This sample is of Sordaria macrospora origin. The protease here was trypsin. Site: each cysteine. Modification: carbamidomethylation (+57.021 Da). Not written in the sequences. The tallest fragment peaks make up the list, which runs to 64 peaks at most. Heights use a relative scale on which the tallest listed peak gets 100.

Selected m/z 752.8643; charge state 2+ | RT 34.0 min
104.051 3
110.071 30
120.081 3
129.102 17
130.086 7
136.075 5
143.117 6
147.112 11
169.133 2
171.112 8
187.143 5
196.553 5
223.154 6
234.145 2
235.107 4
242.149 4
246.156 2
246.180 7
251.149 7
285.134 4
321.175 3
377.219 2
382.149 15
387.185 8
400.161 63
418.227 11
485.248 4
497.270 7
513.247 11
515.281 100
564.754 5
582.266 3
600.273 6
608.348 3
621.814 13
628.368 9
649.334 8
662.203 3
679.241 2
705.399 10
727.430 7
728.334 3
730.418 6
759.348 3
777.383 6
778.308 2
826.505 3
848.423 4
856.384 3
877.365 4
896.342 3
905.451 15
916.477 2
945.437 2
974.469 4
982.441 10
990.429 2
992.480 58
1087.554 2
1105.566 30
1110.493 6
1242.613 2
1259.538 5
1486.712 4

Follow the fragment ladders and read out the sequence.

The precursor m/z of 752.8643 at charge 2+ translates to a neutral mass of 1503.714 Da.

In the y series, reading runs from the C-terminus and begins at water plus a proton (19.018):
y1 147.112: +128.094 = K
y2 246.180: +99.068 = V
y3 377.219: +131.039 = M
y? 649.334: +272.115 = a stretch that the mass alone does not identify
y? 777.383: +128.049 = Q
y? 848.423: +71.040 = A
y? 905.451: +57.028 = G
y? 992.480: +87.029 = S
y? 1105.566: +113.086 = L/I
y? 1242.613: +137.047 = H
Step from the last y ion to MH+: 262.11 = possibly D + F (order not shown)

b ladder, starting at 1.007 for a proton, read from the N-terminus:
b? 400.161: +399.154 = a stretch that the mass alone does not identify
b? 513.247: +113.086 = L/I
b? 600.273: +87.026 = S
b? 728.334: +128.061 = possibly Q, or A + G (order not shown)
b? 856.384: +128.050 = Q
b? 1259.538: +403.154 = a stretch that the mass alone does not identify
The last b ion falls 227.17 short of MH+ minus water, which corresponds to possibly K + V (order not shown)

Combined: [gap 262.11]HLSGAQ[gap 272.115]MVK. These steps give only the mass of each gap. L = Leu or Ile.

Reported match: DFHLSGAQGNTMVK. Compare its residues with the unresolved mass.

DF accounts for the 262.11 gap (calc. 262.095).
GNT accounts for the 272.115 gap (calc. 272.112).
Whole peptide: calculated 1503.714 Da, measured 1503.714.

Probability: 99%
Ion assignments: 104.051 (imm M) | 110.071 (imm H) | 120.081 (imm F) | 129.102 (y_1-H2O) | 130.086 (y_1-NH3) | 147.112 (y_1) | 223.154 (HL-CO internal) | 235.107 (a_2) | 246.180 (y_2) | 251.149 (HL internal) | 285.134 (FH internal) | 377.219 (y_3) | 382.149 (b_3-H2O) | 400.161 (b_3) | 485.248 (a_4) | 513.247 (b_4) | 564.754 (b_11++) | 582.266 (b_5-H2O) | 600.273 (b_5) | 621.814 (y_12++) | 649.334 (y_6) | 728.334 (b_7) | 777.383 (y_7) | 848.423 (y_8) | 856.384 (b_8) | 905.451 (y_9) | 974.469 (y_10-H2O) | 992.480 (y_10) | 1087.554 (y_11-H2O) | 1105.566 (y_11) | 1110.493 (b_11-H2O) | 1242.613 (y_12) | 1259.538 (b_12)
Further peaks fit a co-eluting peptide: SGEGSNM[Oxidation]VVIPPSSK/2 at m/z 752.87, with 234.145 (y_2) | 321.175 (y_3) | 418.227 (y_4) | 515.281 (y_5) | 628.368 (y_6) | 727.430 (y_7) | 826.505 (y_8) | 877.365 (b_9)